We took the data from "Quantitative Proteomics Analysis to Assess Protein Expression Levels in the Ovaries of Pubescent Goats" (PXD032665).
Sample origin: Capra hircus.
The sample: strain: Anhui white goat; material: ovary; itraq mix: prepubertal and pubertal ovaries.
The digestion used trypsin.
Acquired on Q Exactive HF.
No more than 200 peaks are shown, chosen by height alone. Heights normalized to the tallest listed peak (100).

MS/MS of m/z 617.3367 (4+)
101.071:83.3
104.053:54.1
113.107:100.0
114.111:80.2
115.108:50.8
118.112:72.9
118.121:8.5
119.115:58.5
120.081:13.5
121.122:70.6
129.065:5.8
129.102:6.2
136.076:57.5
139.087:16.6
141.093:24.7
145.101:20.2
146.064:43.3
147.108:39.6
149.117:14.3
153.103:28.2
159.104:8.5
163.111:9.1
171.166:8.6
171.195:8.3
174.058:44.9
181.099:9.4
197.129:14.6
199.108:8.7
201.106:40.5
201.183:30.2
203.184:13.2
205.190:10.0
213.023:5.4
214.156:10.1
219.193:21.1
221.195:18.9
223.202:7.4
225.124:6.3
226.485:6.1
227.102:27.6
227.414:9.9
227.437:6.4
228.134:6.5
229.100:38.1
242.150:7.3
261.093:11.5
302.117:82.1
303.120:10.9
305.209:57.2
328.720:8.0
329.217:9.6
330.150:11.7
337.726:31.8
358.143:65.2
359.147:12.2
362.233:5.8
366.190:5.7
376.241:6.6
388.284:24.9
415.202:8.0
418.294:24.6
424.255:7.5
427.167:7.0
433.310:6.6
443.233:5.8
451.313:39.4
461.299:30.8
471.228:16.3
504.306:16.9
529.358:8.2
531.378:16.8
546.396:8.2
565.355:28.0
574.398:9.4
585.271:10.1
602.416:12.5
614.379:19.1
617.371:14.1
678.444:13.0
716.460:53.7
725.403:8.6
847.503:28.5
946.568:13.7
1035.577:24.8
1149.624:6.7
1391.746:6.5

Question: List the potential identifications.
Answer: {"(+42.01)-MQLK(+304.21)PMEINPEMLNK(+304.21)": 0.99}

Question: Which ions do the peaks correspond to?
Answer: 113.107 -> reporter; 101.071 -> imm. Q; 302.117 -> b2; 114.111 -> reporter; 118.112 -> reporter; 121.122 -> reporter; 358.143 -> int(PME); 119.115 -> reporter; 104.053 -> imm. M; 115.108 -> reporter; 174.058 -> b1; 146.064 -> a1; 451.313 -> y1; 847.503 -> b4; 565.355 -> y2; 1035.577 -> y6; 471.228 -> int(PMEI); 678.444 -> y3; 359.147 -> int(PME) isotope; 303.120 -> b2 isotope; 585.271 -> int(PMEIN); 118.121 -> reporter; 415.202 -> b3; 424.255 -> b4++; 1149.624 -> y7; 433.310 -> y1-H2O; 1391.746 -> y9

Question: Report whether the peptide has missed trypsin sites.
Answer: Zero missed sites.